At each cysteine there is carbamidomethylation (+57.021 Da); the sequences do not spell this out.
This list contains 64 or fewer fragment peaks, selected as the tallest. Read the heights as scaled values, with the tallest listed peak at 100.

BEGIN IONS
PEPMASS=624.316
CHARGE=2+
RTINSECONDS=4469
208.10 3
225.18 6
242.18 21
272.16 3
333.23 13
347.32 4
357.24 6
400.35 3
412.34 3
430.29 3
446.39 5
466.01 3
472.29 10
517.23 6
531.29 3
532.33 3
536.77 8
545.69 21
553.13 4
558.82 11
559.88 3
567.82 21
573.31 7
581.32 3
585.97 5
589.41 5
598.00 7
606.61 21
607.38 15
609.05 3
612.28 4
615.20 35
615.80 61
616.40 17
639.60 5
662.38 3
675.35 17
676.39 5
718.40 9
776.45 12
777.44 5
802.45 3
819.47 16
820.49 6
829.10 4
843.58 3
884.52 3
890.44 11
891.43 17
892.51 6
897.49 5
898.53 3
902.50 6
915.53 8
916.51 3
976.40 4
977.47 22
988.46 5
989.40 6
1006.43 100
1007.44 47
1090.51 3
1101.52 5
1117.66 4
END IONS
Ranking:
1) LQDDTGTALWK (0.99)
Monoisotopic mass: 1246.6194 Da
Bond coverage: 9 of 10
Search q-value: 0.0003
Source protein: CUB domain-containing protein (A0A8W8LD51)
Residues: 261-271
Protein's organism: Magallana gigas
Peak identities: [(225.18, "b2-NH3"), (242.18, "b2"), (333.23, "y2"), (357.24, "b3"), (472.29, "b4"), (517.23, "y4"), (558.82, "y10-H2O++"), (567.82, "y10++"), (573.31, "b5"), (612.28, "b6-H2O"), (615.80, "precursor-H2O++"), (675.35, "y6"), (676.39, "y6 iso1"), (776.45, "y7"), (777.44, "y7 iso1"), (802.45, "b8"), (891.43, "y8"), (892.51, "y8 iso1"), (897.49, "b9-H2O"), (915.53, "b9"), (916.51, "b9 iso1"), (988.46, "y9-H2O"), (989.40, "y9-NH3"), (1006.43, "y9"), (1007.44, "y9 iso1"), (1101.52, "b10")]

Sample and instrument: organism=Magallana gigas. Conditions of this sample: material: gill mitochondria; extract: phosphoprotein-enriched mitochondrial proteins. The protease here was trypsin. The peptide ions were fragmented by CID. The fragment scans are low resolution (about ±0.5 m/z).